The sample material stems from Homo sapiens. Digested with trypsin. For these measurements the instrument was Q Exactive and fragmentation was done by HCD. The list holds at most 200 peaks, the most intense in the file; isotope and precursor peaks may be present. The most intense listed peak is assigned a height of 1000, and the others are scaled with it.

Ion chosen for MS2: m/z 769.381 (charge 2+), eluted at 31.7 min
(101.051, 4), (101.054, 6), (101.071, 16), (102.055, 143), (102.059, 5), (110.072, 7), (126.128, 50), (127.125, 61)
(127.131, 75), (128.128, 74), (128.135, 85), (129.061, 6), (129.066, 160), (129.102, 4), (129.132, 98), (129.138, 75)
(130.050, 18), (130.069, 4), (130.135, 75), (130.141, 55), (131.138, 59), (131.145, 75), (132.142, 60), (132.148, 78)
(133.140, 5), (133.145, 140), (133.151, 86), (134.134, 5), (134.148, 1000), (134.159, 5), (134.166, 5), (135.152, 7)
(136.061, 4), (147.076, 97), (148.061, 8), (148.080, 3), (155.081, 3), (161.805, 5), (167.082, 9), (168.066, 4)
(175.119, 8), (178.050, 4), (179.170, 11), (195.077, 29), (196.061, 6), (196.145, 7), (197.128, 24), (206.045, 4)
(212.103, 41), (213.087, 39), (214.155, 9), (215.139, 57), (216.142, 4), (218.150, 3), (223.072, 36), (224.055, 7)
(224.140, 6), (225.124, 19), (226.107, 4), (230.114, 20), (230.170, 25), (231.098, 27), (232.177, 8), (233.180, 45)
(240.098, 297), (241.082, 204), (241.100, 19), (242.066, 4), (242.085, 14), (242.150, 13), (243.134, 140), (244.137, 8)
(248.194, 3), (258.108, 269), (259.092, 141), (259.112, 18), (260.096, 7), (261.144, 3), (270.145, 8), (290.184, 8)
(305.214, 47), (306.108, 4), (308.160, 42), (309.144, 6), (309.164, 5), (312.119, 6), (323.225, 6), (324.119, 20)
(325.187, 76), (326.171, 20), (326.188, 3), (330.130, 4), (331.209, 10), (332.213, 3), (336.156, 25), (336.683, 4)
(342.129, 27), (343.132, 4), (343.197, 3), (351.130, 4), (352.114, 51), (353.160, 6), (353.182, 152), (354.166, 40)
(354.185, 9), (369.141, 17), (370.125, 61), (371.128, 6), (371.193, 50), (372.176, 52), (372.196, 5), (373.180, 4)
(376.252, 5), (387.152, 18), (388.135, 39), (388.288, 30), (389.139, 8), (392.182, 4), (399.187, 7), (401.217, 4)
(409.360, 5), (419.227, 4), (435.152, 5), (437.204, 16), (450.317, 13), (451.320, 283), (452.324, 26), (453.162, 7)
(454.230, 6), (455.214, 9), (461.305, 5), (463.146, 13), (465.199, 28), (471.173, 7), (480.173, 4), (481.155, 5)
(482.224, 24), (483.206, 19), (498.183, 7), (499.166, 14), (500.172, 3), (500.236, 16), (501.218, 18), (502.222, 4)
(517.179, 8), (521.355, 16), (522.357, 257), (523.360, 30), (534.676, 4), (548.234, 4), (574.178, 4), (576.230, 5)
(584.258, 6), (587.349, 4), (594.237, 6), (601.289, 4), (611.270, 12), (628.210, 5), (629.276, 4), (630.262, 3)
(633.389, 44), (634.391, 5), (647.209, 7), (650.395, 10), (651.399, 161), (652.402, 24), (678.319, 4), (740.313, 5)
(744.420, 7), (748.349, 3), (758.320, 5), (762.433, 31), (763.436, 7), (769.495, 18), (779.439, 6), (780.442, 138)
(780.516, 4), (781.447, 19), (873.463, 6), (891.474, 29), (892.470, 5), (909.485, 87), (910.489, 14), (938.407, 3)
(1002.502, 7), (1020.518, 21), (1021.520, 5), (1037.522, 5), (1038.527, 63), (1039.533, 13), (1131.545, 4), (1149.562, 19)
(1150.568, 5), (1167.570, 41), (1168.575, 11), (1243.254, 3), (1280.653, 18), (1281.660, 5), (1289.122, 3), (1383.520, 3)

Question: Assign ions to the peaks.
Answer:
- 451.320: y1 +K(+304.21)
- 522.357: y2 +A
- 651.399: y3 +E
- 780.442: y4 +E
- 909.485: y5 +E
- 1038.527: y6 +E
- 1167.570: y7 +E
- 1280.653: y8 +L
- 258.108: b2 +EQ
- 371.193: b3 +L
- 500.236: b4 +E
- 629.276: b5 +E
- 758.320: b6 +E
- 633.389: y3-H2O
- 762.433: y4-H2O
- 891.474: y5-H2O
- 1020.518: y6-H2O
- 1149.562: y7-H2O
- 240.098: b2-H2O
- 241.082: b2-NH3
- 353.182: b3-H2O
- 354.166: b3-NH3
- 482.224: b4-H2O
- 483.206: b4-NH3
- 611.270: b5-H2O
- 740.313: b6-H2O
- 102.055: a1
- 230.114: a2
- 343.197: a3
- 214.155: QL-CO internal
- 215.139: LE-CO internal
- 225.124: LE-H2O internal
- 231.098: EE-CO internal
- 242.150: QL internal
- 243.134: LE internal
- 259.092: EE internal
- 312.119: EEA-H2O internal
- 330.130: EEA internal
- 370.125: EEE-H2O internal
- 372.176: LEE internal
- 388.135: EEE internal
- 501.218: LEEE internal
- 517.179: EEEE internal
- 101.071: imm. Q
- 305.214: cleaved tag
- 126.128: reporter
- 127.125: reporter
- 127.131: reporter
- 128.128: reporter
- 128.135: reporter
- 129.132: reporter
- 129.138: reporter
- 130.135: reporter
- 130.141: reporter
- 131.138: reporter
- 131.145: reporter
- 132.142: reporter
- 132.148: reporter
- 133.140: reporter
- 133.145: reporter
- 133.151: reporter
- 134.148: reporter
- 134.159: reporter
- 135.152: reporter
- 216.142: LE-CO internal isotope
- 241.100: b2-H2O isotope
- 242.085: b2-NH3 isotope
- 244.137: LE internal isotope
- 259.112: b2 isotope
- 260.096: EE internal isotope
- 354.185: b3-H2O isotope
- 371.128: EEE-H2O internal isotope
- 372.196: b3 isotope
- 373.180: LEE internal isotope
- 389.139: EEE internal isotope
- 452.324: y1 isotope
- 502.222: LEEE internal isotope
- 523.360: y2 isotope
- 634.391: y3-H2O isotope
- 652.402: y3 isotope
- 763.436: y4-H2O isotope
- 781.447: y4 isotope
- 892.470: y5-H2O isotope
- 910.489: y5 isotope
- 1021.520: y6-H2O isotope
- 1039.533: y6 isotope
- 1150.568: y7-H2O isotope
- 1168.575: y7 isotope
- 1281.660: y8 isotope

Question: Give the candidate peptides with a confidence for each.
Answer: EQLEEEEEAK(+304.21)
P(correct): 0.99

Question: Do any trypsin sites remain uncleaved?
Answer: No site was missed.

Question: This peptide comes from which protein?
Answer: Myosin-9 (MYH9, P35579), residues 1343 to 1352.